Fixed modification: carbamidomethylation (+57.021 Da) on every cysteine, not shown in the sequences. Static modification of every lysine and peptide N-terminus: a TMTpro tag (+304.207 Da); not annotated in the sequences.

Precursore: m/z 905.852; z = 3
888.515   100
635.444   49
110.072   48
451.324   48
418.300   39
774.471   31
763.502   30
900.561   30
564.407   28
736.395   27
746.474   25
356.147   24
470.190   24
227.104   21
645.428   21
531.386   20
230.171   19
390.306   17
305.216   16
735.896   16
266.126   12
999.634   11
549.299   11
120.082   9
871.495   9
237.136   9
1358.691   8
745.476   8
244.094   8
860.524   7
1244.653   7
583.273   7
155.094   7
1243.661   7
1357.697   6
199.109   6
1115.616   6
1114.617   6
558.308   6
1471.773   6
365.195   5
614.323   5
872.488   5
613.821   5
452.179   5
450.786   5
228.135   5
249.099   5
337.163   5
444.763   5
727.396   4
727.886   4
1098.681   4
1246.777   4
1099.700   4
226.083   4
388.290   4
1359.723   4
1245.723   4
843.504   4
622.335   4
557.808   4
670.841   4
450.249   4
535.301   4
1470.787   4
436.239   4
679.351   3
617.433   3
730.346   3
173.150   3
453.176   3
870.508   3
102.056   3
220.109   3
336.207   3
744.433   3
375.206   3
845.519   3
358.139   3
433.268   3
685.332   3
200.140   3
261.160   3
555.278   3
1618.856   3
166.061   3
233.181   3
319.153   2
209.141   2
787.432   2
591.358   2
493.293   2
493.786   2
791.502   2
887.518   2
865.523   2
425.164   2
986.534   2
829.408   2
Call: ILNENPEENLFVVHQAIK
Reliability: 99%
PTMs: only the fixed ones
Elemental formula: C111[13C]14H201N27[15N]4O35
Theoretical neutral mass: 2714.5252 Da
Backbone bonds with an ion: 15 of 17
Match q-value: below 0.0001
Protein match: Ermin (Ermn, Q5EBJ4)
Measured neutral mass: 2714.534 Da
Matched peaks: {"immonium E": 102.056, "immonium H": 110.072, "immonium F": 120.082, "PE-CO internal": 199.109, "LN-CO internal": 200.140, "VH-CO internal": 209.141, "NE-H2O internal": 226.083, "PE internal": 227.104, "LN internal": 228.135, "VH internal": 237.136, "NE internal": 244.094, "LF internal": 261.160, "HQ internal": 266.126, "tag ion": 305.216, "VVH internal": 336.207, "HQA internal": 337.163, "PEE internal": 356.147, "NEN internal": 358.139, "VHQ internal": 365.195, "NLF internal": 375.206, "a1": 390.306, "b1": 418.300, "HQAI internal": 450.249, "y5^2": 450.786, "y1": 451.324, "ENPE internal": 470.190, "b2": 531.386, "y2": 564.407, "PEENL internal": 583.273, "a3": 617.433, "y3": 635.444, "b3": 645.428, "PEENLF internal": 730.346, "y4-NH3": 746.474, "y4": 763.502, "b4": 774.471, "a5": 860.524, "b5-H2O": 870.508, "b5-NH3": 871.495, "b5": 888.515, "y5": 900.561, "y6": 999.634, "b7": 1114.617, "b7 iso1": 1115.616, "b8": 1243.661, "b8 iso1": 1244.653, "b9": 1357.697, "b9 iso1": 1358.691, "b10": 1470.787}

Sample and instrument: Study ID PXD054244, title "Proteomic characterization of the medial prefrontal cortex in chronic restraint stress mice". The biological source of the sample is Mus musculus. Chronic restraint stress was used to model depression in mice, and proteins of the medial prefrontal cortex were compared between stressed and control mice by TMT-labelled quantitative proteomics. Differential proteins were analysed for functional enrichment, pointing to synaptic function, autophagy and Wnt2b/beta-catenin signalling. Sample details: material: medial prefrontal cortex. Protease for the digest: trypsin. The mass spectrometer was Orbitrap Fusion Lumos.